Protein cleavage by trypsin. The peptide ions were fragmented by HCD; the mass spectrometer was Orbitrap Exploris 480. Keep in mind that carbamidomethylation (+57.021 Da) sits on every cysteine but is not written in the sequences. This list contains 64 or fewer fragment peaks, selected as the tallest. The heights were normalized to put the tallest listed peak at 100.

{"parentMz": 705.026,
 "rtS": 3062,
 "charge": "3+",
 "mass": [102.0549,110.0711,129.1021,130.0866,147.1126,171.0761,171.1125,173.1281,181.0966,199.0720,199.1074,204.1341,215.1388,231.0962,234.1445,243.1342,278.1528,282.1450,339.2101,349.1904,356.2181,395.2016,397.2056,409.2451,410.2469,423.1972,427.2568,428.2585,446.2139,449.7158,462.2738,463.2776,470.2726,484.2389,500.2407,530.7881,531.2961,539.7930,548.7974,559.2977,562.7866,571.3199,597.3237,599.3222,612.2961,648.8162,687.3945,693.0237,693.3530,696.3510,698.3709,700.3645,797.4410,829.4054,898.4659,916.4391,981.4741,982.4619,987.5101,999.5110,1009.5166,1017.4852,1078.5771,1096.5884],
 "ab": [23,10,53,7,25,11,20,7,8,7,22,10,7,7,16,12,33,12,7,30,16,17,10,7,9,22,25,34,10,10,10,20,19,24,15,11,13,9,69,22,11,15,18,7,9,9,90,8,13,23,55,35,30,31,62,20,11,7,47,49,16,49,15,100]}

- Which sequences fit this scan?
  KQNVTEESTPTTVTLSYSK
Match confidence: confident
Not ruled out: n/a

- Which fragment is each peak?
  1096.5884 (y10) | 548.7974 (y10++) | 698.3709 (y6) | 129.1021 (y1-H2O) | 1017.4852 (b9) | 700.3645 (b6) | 829.4054 (b7) | 797.4410 (y7) | 147.1126 (y1) | 484.2389 (y4) | 102.0549 (E immonium) | 199.1074 (y3++) | 916.4391 (b8) | 470.2726 (b4) | 597.3237 (y5) | 234.1445 (y2) | 1078.5771 (y10-H2O) | 571.3199 (b5) | 500.2407 (b9-H2O++) | 449.7158 (b8-H2O++) | 397.2056 (y3) | 539.7930 (y10-H2O++) | 215.1388 (internal-TL) | 231.0962 (internal-TE) | 130.0866 (y1-NH3) | 599.3222 (y11++)

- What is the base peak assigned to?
  The signal at m/z 1096.5884 is annotated y10: the last 10 residues (PTTVTLSYSK), charge 1+.

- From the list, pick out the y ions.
  y1, y2, y3, y4, y5, y6, y7, y10 and y11.